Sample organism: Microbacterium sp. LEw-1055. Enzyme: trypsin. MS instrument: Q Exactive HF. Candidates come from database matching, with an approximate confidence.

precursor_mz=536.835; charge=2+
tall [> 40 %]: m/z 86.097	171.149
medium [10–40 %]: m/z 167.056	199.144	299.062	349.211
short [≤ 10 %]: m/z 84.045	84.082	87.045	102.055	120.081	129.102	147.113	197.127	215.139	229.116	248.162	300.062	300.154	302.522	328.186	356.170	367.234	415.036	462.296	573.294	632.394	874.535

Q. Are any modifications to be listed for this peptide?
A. The answer is no.

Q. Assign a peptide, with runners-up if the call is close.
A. VVELGLITTK (0.99)

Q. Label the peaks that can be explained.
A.
- 84.045: imm(E-H2O)
- 84.082: imm(K-NH3)
- 86.097: imm(L/I)
- 102.055: imm(E)
- 129.102: y1-H2O
- 147.113: y1
- 171.149: a2
- 197.127: int(IT-H2O)
- 199.144: b2
- 215.139: int(IT)
- 248.162: y2
- 300.154: int(ELG)
- 328.186: b3
- 349.211: y3
- 462.296: y4
- 632.394: y6
- 874.535: y8

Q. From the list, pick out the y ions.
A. y1, y2, y3, y4, y6 and y8.

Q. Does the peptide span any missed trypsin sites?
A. No missed sites.

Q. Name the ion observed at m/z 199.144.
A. That's b2 at m/z 199.144, in other words the first 2 residues (VV), charge 1+.